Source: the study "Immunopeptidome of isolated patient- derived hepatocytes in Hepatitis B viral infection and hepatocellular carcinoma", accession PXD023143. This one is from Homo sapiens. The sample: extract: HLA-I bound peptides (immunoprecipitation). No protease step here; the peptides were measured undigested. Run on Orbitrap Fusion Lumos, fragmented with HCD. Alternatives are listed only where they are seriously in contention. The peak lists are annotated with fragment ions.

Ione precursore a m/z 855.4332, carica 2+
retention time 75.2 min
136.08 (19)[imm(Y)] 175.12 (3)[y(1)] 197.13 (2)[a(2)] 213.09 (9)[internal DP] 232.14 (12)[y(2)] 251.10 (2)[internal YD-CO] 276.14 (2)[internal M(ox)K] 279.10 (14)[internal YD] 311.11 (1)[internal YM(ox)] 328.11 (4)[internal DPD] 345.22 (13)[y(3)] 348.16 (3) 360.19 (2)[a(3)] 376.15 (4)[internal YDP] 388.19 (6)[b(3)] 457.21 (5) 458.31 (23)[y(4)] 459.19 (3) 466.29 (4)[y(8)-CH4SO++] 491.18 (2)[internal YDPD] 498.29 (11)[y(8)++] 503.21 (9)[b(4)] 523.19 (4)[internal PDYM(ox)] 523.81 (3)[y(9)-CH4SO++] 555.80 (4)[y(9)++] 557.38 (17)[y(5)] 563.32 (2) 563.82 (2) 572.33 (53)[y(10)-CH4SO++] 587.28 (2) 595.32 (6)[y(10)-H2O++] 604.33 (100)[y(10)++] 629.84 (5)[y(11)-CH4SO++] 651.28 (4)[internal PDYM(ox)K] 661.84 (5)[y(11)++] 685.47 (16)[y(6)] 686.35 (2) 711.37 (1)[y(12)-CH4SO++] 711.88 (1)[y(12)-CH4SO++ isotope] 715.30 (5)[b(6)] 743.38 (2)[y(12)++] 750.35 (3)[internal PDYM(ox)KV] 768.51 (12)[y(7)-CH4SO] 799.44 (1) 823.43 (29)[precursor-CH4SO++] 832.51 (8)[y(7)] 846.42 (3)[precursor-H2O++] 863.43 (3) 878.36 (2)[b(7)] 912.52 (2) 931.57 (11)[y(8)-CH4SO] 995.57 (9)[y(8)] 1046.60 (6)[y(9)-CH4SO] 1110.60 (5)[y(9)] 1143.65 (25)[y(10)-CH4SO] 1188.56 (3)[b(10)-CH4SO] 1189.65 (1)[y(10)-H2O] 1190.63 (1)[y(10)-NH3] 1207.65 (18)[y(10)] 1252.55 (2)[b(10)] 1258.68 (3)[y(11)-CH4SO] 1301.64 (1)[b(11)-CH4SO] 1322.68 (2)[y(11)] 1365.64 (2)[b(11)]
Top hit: (pyro)-QLYDPDYM(ox)KVILGR
Confidence: secure, 99%
Runners-up: none
Matched intensity: 96%; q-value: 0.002; Measured neutral mass: 1708.852 Da; Residues whose order the peaks leave open: Q1-L2